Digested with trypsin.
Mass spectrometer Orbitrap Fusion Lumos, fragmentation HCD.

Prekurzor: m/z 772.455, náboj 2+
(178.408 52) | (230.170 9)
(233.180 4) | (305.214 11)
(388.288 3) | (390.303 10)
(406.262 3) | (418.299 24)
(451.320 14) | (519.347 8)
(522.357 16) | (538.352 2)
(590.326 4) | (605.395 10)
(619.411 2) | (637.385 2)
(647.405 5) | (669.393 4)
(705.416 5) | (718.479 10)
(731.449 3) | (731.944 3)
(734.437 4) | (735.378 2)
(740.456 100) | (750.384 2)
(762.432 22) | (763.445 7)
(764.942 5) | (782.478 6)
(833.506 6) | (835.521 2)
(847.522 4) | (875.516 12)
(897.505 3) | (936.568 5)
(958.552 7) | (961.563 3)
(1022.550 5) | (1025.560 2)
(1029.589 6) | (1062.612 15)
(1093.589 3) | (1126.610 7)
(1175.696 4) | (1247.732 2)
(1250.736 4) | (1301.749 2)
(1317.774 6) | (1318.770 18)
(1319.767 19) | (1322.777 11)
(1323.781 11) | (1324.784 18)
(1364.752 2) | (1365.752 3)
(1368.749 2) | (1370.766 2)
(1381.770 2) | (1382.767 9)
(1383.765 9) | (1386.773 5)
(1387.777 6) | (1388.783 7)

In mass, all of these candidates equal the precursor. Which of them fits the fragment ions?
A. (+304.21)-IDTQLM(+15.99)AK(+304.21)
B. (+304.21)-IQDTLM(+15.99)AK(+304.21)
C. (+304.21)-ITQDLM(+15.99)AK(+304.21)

Result: C, (+304.21)-ITQDLM(+15.99)AK(+304.21). b and y ion matches: 10 for A, 10 for B and 14 for C.

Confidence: 0.99
Peak identities:
- 451.320: y(1)
- 522.357: y(2)
- 669.393: y(3)
- 782.478: y(4)
- 897.505: y(5)
- 1025.560: y(6)
- 1126.610: y(7)
- 418.299: b(1)
- 519.347: b(2)
- 647.405: b(3)
- 762.432: b(4)
- 875.516: b(5)
- 1022.550: b(6)
- 1093.589: b(7)
- 605.395: y(3)-64
- 718.479: y(4)-64
- 833.506: y(5)-64
- 961.563: y(6)-64
- 1062.612: y(7)-64
- 958.552: b(6)-64
- 1029.589: b(7)-64
- 390.303: a(1)
- 619.411: a(3)
- 734.437: a(4)
- 847.522: a(5)
- 740.456: p-64^2
- 763.445: p-18^2
- 305.214: intact tag